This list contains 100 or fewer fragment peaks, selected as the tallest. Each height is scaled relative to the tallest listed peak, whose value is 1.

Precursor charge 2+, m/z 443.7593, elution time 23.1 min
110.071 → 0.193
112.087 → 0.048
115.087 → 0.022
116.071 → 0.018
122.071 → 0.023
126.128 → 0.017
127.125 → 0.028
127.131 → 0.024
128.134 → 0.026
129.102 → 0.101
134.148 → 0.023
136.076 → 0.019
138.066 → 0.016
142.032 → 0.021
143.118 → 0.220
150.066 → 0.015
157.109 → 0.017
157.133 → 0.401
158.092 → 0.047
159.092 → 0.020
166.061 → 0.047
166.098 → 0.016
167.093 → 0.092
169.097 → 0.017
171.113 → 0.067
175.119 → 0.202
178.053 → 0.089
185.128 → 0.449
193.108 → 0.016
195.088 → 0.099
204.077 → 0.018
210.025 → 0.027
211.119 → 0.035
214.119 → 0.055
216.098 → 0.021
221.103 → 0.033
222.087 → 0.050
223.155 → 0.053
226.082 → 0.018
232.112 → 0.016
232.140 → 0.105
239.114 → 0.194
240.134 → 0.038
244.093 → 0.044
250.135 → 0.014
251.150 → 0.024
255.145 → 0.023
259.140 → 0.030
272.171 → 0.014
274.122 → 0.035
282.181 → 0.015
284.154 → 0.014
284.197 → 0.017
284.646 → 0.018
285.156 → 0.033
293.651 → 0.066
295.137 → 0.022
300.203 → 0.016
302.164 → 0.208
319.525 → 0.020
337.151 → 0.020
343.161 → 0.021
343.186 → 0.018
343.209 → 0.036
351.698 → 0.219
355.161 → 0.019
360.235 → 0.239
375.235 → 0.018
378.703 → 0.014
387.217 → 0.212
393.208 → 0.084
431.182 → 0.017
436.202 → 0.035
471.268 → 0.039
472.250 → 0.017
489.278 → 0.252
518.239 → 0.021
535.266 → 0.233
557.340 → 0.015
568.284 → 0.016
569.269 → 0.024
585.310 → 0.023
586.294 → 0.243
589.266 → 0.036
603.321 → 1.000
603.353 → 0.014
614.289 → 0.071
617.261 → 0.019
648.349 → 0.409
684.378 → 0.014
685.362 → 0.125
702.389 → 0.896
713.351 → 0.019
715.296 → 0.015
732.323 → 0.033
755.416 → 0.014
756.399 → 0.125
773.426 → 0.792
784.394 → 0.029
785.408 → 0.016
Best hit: IAVNEKGR - almost certain, 99%
Theoretical neutral mass: 885.5032 Da
Precursor mass error: +0.9 ppm
Share of listed intensity explained: 69%
Cleavages seen: 7 of 7
Neutral mass: 885.504 Da
Fragment annotation: y1 = 175.12 | y2 = 232.14 | y3 = 360.24 | y4 = 489.28 | y5 = 603.32 | y5 2+ = 302.16 | y6 = 702.39 | y6 2+ = 351.70 | y7 = 773.43 | y7 2+ = 387.22 | b2 = 185.13 | b3 = 284.20 | y1-H2O = 157.11 | y1-NH3 = 158.09 | y3-NH3 = 343.21 | y4-H2O = 471.27 | y4-NH3 = 472.25 | y5-H2O = 585.31 | y5-NH3 = 586.29 | y5-NH3 2+ = 293.65 | y6-H2O = 684.38 | y6-NH3 = 685.36 | y6-NH3 2+ = 343.19 | y7-H2O = 755.42 | y7-NH3 = 756.40 | y7-NH3 2+ = 378.70 | a2 = 157.13 | internal AV-CO = 143.12 | internal AV = 171.11 | internal VN = 214.12 | internal NE-CO = 216.10 | internal NE-H2O = 226.08 | internal NE = 244.09 | internal AVN = 285.16 | internal VNE = 343.16 | immonium R-NH3 = 112.09

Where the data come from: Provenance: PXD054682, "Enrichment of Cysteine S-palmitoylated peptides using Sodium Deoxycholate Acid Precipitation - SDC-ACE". Organisms in this study: Acyrthosiphon pisum and Mus musculus. Sample conditions: material: tissue membrane protein fraction (pooled TMT mix of six tissues); tmt channels: kidney, heart, brain, liver, brown adipose tissue, white adipose tissue (2 replicates each), tissue mixture; extract: SDC-ACE enriched de-palmitoylated peptides; method: TMTpro labelling, high pH RP fractionation, Orbitrap Exploris 480, HCD; fraction: high pH fraction 03. Proteolysis: trypsin. MS2 fragmentation method: HCD.